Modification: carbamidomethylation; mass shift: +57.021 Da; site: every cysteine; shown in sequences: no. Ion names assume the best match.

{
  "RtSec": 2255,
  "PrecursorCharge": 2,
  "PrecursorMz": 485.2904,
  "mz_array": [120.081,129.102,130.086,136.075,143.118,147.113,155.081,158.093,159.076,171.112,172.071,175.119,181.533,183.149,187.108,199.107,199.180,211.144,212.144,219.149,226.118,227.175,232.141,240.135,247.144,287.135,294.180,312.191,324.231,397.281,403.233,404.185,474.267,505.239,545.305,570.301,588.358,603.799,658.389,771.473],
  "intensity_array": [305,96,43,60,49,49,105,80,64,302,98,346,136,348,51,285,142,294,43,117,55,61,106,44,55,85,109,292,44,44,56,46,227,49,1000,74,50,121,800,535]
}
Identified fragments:
175.119: y1+
403.233: y3+
474.267: y4+
545.305: y5+
658.389: y6+
771.473: y7+
199.107: b2+
312.191: b3+
158.093: y1-NH3+
287.135: y2-NH3+
294.180: b3-H2O+
171.112: a2+
183.149: internal-PL-CO
199.180: internal-LI-CO
211.144: internal-PL
227.175: internal-LI
324.231: internal-PLI
Best candidate: TPLIAAVER
Confidence: very strong, 99%
Modifications: none
Calculated mass: 968.5655 Da
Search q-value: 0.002
Source protein: 2-5A-dependent ribonuclease (Rnasel, Q05921)
Protein positions: 241-249
Observed mass: 968.566 Da
Order not fixed by the main ion series: T1-P2, V7-E8

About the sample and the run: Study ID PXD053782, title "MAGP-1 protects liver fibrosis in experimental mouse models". The sample is from Mus musculus. Experimental condition: material: liver extracellular matrix scaffold; genotype: wild type (Mfap2+/+ littermate); treatment: carbon tetrachloride (CCl4) injection; time: 8 weeks of CCl4; extract: decellularized insoluble matrix, in-solution digest. Proteins were cut into peptides with trypsin. These are HCD spectra acquired on LTQ Orbitrap Elite.